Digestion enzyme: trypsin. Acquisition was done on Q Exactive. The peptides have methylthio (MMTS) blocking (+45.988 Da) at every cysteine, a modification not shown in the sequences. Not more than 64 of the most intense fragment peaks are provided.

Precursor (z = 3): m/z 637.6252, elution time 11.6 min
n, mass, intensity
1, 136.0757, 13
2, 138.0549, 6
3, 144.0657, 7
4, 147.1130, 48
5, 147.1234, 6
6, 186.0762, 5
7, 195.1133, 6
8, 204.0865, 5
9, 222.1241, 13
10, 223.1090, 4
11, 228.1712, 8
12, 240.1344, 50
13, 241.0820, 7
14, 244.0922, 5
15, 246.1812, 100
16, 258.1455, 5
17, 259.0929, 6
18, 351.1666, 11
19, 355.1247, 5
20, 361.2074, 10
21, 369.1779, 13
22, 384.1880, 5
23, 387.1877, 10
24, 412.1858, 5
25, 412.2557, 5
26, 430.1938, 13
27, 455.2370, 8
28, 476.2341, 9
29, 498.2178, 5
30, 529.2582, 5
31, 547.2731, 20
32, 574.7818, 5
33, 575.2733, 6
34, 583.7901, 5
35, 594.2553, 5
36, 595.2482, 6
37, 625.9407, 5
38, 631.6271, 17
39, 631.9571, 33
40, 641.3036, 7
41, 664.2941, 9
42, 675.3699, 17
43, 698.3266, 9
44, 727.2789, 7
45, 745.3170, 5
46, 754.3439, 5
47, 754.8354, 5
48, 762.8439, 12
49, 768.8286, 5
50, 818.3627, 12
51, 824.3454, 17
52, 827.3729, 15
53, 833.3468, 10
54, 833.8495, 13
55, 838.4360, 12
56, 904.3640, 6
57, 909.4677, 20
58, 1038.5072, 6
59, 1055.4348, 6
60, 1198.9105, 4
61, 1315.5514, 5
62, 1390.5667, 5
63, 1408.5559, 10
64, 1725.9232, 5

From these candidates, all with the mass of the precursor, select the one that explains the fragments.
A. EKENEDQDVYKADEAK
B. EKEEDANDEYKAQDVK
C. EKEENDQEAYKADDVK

The answer is C, EKEENDQEAYKADDVK. Totals of matched b and y ions: 8 for A, 9 for B and 18 for C.

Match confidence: very high
Fragment assignments: [(136.0757, "immonium Y"), (147.1130, "y1"), (228.1712, "y2-H2O"), (240.1344, "b2-H2O"), (241.0820, "EE-H2O internal"), (244.0922, "EN internal"), (246.1812, "y2"), (258.1455, "b2"), (259.0929, "EE internal"), (361.2074, "y3"), (369.1779, "b3-H2O"), (387.1877, "b3"), (430.1938, "KADD internal"), (455.2370, "y8++"), (476.2341, "y4"), (498.2178, "b4-H2O"), (529.2582, "y5-H2O"), (547.2731, "y5"), (574.7818, "y10-H2O++"), (575.2733, "y10-NH3++"), (583.7901, "y10++"), (631.6271, "precursor-H2O+++"), (631.9571, "precursor-NH3+++"), (641.3036, "y11++"), (675.3699, "y6"), (698.3266, "y12++"), (762.8439, "y13++"), (818.3627, "y14-H2O++"), (824.3454, "b14-H2O++"), (827.3729, "y14++"), (833.3468, "b14++"), (833.8495, "b14++ M+1"), (838.4360, "y7"), (909.4677, "y8"), (1038.5072, "y9"), (1055.4348, "b9-H2O")]